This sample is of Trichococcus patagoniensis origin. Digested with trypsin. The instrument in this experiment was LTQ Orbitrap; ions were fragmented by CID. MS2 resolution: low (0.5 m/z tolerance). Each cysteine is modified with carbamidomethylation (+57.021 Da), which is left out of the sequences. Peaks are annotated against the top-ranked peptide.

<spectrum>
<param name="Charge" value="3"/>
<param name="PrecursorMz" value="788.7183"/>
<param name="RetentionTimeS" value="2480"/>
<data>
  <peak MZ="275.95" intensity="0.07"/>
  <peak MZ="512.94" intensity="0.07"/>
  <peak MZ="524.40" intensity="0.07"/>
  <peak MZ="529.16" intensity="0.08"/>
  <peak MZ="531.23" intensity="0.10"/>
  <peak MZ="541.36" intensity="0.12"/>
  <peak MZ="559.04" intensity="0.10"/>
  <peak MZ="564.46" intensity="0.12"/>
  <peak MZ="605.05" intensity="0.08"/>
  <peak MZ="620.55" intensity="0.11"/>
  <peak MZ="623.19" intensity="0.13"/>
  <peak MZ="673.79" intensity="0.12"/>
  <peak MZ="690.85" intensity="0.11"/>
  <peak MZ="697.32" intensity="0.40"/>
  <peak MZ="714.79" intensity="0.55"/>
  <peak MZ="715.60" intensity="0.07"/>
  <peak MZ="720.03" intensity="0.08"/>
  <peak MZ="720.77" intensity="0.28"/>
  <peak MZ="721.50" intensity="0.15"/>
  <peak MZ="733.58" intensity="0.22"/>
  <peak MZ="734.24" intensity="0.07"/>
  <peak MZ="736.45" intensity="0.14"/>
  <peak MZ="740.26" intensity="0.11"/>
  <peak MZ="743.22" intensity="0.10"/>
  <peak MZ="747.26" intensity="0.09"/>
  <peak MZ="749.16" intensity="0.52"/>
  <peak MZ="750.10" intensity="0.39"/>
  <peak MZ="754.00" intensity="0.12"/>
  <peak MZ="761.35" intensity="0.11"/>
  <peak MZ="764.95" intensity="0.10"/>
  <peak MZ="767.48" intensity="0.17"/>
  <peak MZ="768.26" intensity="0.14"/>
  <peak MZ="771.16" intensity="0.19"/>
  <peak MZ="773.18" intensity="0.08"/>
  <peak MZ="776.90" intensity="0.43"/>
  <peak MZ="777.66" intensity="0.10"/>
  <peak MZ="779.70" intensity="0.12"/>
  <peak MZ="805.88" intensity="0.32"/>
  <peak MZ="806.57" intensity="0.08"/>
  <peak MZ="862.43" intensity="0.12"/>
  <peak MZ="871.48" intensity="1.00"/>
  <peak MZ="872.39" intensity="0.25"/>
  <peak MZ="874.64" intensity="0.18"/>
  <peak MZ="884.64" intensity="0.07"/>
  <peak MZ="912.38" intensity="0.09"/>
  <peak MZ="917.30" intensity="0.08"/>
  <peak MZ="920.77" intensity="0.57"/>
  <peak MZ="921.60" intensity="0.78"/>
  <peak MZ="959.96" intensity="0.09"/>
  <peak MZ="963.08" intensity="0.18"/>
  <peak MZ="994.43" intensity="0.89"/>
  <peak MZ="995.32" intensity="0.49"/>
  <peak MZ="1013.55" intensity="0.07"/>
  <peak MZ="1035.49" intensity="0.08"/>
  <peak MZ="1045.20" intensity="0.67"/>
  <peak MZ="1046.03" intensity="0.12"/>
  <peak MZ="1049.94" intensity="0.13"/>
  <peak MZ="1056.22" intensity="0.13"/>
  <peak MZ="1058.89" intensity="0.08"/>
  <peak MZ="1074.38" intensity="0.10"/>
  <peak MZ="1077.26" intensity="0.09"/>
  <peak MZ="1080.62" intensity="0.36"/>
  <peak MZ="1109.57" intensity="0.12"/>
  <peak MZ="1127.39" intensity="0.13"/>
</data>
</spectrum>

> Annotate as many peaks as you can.
mz,ion
531.23,y5
747.26,y7 +ES
862.43,y8 +D
1127.39,y11 +AGH
564.46,y11^2
749.16,y15^2
805.88,y16^2 +I
871.48,y17^2 +M
920.77,y18^2 +V
1045.20,y20^2 +TM[+15.9949]
697.32,y20^3
1080.62,y21^2 +A
275.95,b3 +FGA
524.40,b5 +TM[+15.9949]
623.19,b6 +V
917.30,b18^2
1058.89,b21^2 +PGE
1049.94,b21-H2O^2
720.77,y14^2 or y21^3
994.43,b20^2 or y19^2

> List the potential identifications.
FGATM[+15.9949]VMIGSLLAGHDESPGETK
Conf.: 99%

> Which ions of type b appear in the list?
b3, b5, b6, b18 and b21.

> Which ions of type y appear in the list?
y5, y7, y8, y11, y15, y16, y17, y18, y20 and y21.

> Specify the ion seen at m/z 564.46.
The peak at m/z 564.46 comes from y11^2, that is, the last 11 residues (AGHDESPGETK), charge 2+.

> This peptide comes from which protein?
GMP reductase (guaC, A0A2T5IK28), residues 221 to 243.